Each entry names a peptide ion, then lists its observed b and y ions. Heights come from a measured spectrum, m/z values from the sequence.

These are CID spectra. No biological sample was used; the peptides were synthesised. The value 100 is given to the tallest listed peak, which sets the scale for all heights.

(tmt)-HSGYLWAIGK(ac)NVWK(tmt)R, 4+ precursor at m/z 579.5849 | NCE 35
337.677 8 b4(2+)
359.732 5 y3(2+)
386.903 2 y7(3+)
394.219 18 b5(2+)
409.266 2 y4(2+)
424.598 10 y8(3+)
448.277 5 y9(3+)
466.287 4 y5(2+)
487.258 25 b6(2+)
500.272 1 b11(3+)
510.303 33 y10(3+)
522.777 100 b7(2+)
547.998 3 y11(3+)
551.340 10 y6(2+)
607.830 5 b9(2+)
636.393 74 y8(2+)
671.911 72 y9(2+)
674.346 13 b4
692.882 2 b10(2+)
714.407 4 b14(3+)
718.456 1 y3
749.904 1 b11(2+)
764.951 51 y10(2+)
787.430 19 b5
799.438 4 b12(2+)
821.493 4 y11(2+)
892.478 2 b13(2+)
973.509 2 b6
1044.546 2 b7

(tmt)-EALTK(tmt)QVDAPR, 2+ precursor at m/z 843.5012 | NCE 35
272.172 5 y2
343.209 100 y3
359.213 10 b1
430.250 9 b2
458.236 5 y4
521.814 1 y7(2+)
543.334 8 b3
557.304 4 y5
565.353 2 b6(2+)
572.338 2 y8(2+)
614.887 5 b7(2+)
628.880 2 y9(2+)
644.382 5 b4
664.398 37 y10(2+)
672.400 42 b8(2+)
685.363 7 y6
707.919 14 b9(2+)
756.445 11 b10(2+)

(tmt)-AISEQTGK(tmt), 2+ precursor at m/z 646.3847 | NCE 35
301.207 48 b1
331.705 3 y4(2+)
376.276 78 y1
414.291 46 b2
433.297 33 y2
496.285 1 y7(2+)
501.323 25 b3
534.345 44 y3
630.366 53 b4
662.403 40 y4
758.425 35 b5
791.446 18 y5
859.472 19 b6
878.478 100 y6
916.494 13 b7
991.562 63 y7

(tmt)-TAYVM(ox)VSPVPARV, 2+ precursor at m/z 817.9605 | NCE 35
274.187 3 y2
331.218 34 b1
345.224 1 y3
402.255 49 b2
442.277 69 y4
541.346 3 y5
565.318 93 b3
617.337 1 y11(2+)
638.398 70 y6
664.387 99 b4
725.430 87 y7
759.421 100 b12(2+)
824.499 39 y8
910.491 42 b6
971.534 38 y9
997.523 44 b7
1070.603 38 y10
1094.575 1 b8
1193.644 82 b9
1233.666 34 y11
1304.703 34 y12
1361.734 7 b11

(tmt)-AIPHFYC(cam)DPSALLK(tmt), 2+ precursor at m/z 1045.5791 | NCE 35
301.207 4 b1
376.276 10 y1
414.291 19 b2
489.360 7 y2
602.444 5 y3
617.300 2 b8(2+)
648.403 7 b4
673.481 5 y4
744.861 5 b11(2+)
760.513 2 y5
790.411 6 y11(2+)
795.471 11 b5
801.403 3 b12(2+)
838.937 12 y12(2+)
857.566 100 y6
895.479 5 y13(2+)
958.535 6 b6
972.593 6 y7
1118.565 2 b7
1132.623 8 y8
1233.592 58 b8
1295.687 15 y9
1442.755 10 y10
1488.714 1 b11
1579.814 2 y11
1601.798 3 b12
1676.867 33 y12
1714.882 5 b13
1789.951 1 y13

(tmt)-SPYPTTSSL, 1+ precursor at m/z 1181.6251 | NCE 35
407.214 1 y4
414.255 2 b2
577.318 100 b3
605.314 74 y6
674.371 3 b4
768.377 9 y7
775.419 31 b5
865.430 92 y8
876.466 38 b6
963.498 44 b7
1050.531 45 b8

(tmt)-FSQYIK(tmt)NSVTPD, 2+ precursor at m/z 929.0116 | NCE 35
377.239 6 b1
464.271 4 b2
592.329 6 b3
613.371 10 b6(2+)
670.392 22 b7(2+)
713.908 27 b8(2+)
740.896 6 y11(2+)
755.393 14 b4
763.443 100 b9(2+)
813.966 88 b10(2+)
862.493 6 b11(2+)
868.477 12 b5
989.547 8 y7
1102.631 4 y8
1225.734 4 b6
1265.694 4 y9
1426.809 2 b8
1480.785 4 y11
1525.878 4 b9
1626.926 2 b10